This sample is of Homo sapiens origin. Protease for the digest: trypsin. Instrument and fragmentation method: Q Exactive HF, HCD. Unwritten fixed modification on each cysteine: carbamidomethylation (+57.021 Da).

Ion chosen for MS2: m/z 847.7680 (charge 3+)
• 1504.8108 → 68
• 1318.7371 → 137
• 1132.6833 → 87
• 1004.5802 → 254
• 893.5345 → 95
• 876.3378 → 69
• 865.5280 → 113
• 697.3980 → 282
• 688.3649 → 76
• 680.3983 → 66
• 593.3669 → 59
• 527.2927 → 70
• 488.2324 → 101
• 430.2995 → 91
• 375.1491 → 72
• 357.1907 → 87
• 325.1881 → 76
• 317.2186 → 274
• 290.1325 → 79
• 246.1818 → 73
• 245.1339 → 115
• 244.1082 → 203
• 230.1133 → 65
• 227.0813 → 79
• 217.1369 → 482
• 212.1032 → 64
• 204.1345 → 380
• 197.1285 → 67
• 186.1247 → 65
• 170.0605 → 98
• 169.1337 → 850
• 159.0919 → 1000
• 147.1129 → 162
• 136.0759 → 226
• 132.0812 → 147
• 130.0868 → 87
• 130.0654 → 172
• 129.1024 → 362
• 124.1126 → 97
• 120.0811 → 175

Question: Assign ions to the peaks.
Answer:
* 147.1129 = y1 +K
* 204.1345 = y2 +G
* 317.2186 = y3 +I
* 430.2995 = y4 +I
* 593.3669 = y5 +Y
* 680.3983 = y6 +S
* 1004.5802 = y9 +PNL
* 1132.6833 = y10 +K
* 1318.7371 = y12 +GE
* 1504.8108 = y13 +W
* 245.1339 = b2 +LM
* 488.2324 = b4 +WG
* 129.1024 = y1-H2O
* 130.0868 = y1-NH3
* 186.1247 = y2-H2O
* 217.1369 = a2
* 212.1032 = internal-PN
* 244.1082 = internal-WG
* 325.1881 = internal-PNL
* 357.1907 = internal-WGL
* 375.1491 = internal-MWG
* 688.3649 = internal-PNLSYI
* 120.0811 = Imm-F
* 136.0759 = Imm-Y
* 159.0919 = Imm-W

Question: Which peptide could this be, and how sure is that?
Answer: LMWGLSSDFWGEKPNLSYIIGK
Probability correct: 99%
Runners-up: none in contention

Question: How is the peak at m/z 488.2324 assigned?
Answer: Assignment for m/z 488.2324: b4, i.e. the first 4 residues (LMWG), charge 1+.

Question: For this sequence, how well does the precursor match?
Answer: Against the calculated m/z of 847.7664, the error is +1.9 ppm.

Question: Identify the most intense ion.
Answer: The peak at m/z 159.0919 comes from Imm-W, that is, the immonium ion of tryptophan.